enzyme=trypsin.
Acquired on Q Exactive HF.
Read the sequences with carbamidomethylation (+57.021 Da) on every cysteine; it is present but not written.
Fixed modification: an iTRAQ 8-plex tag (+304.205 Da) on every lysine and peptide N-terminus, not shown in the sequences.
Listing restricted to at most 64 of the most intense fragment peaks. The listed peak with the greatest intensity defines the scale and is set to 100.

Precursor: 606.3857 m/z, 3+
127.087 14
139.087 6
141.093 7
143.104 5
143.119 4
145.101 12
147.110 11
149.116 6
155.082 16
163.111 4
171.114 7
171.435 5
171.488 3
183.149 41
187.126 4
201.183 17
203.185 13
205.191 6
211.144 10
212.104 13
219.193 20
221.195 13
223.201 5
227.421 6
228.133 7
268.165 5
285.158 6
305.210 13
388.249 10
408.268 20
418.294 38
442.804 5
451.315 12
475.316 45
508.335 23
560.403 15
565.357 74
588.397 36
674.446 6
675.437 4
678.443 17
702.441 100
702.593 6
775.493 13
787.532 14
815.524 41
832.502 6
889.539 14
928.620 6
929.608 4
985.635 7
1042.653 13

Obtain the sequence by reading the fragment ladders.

In neutral form, the 3+ precursor at m/z 606.3857 has a mass of 1816.135 Da.

Series: y; read from: C-terminus; start: water plus a proton (19.018):
y1 451.315: +432.297 = K(+304.21)
y2 508.335: +57.020 = G
y3 565.357: +57.022 = G
y4 678.443: +113.086 = L/I
y5 775.493: +97.050 = P
y6 832.502: +57.009 = G
y7 889.539: +57.037 = G
Going from the last y ion to the whole peptide (MH+): 927.60 = a stretch that the mass alone does not identify

b-ion series, N-terminus onward, starting at 1.007 (a proton):
b1 418.294: +417.287 = L/I with the terminal +304.21
b2 475.316: +57.022 = G
b3 588.397: +113.081 = L/I
b4 702.441: +114.044 = N
b5 815.524: +113.083 = L/I
b6 928.620: +113.096 = L/I
b7 985.635: +57.015 = G
b8 1042.653: +57.018 = G

The match is LGINLLGGPLGGK (calculated mass 1816.140 Da). The ladders do not distinguish L from I.

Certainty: 99%
Assigned peaks: 127.087 = int. GP-CO | 143.119 = int. GI-CO | 155.082 = int. GP | 171.114 = int. GI | 183.149 = int. PL-CO | 211.144 = int. PL | 212.104 = int. GGP | 228.133 = int. IN | 268.165 = int. GPL | 305.210 = cleaved tag | 388.249 = y5^2 | 418.294 = b1 | 451.315 = y1 | 475.316 = b2 | 508.335 = y2 | 560.403 = a3 | 565.357 = y3 | 588.397 = b3 | 674.446 = a4 | 678.443 = y4 | 702.441 = b4 | 775.493 = y5 | 787.532 = a5 | 815.524 = b5 | 832.502 = y6 | 889.539 = y7 | 928.620 = b6 | 985.635 = b7 | 1042.653 = b8